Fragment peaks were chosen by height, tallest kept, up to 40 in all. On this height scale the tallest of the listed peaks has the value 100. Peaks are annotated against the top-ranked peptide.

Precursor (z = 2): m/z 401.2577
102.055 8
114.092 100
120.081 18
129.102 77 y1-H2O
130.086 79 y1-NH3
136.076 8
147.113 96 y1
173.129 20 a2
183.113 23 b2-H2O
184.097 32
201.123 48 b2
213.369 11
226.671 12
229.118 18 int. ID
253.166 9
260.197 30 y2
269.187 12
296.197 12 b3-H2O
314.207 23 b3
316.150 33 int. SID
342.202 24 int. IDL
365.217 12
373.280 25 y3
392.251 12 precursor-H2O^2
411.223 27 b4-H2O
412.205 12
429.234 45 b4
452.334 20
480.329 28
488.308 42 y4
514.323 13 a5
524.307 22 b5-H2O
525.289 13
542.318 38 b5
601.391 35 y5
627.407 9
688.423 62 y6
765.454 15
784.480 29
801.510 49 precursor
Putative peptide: LSIDLIK [0.45]; alternatively ISLDIIK [0.45]
The I/L forms fit the peaks equally well.
Neutral mass: 800.501 Da

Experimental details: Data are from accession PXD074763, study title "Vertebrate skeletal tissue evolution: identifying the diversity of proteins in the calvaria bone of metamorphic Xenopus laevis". The sample originates from Xenopus laevis. Sample details: material: calvaria bone (frontoparietal); time: stage NF60 (metamorphic tadpole). Proteolysis: trypsin. The spectra were recorded on Q Exactive HF-X. Fragments with a clear isotope pattern were recalculated as singly charged ions.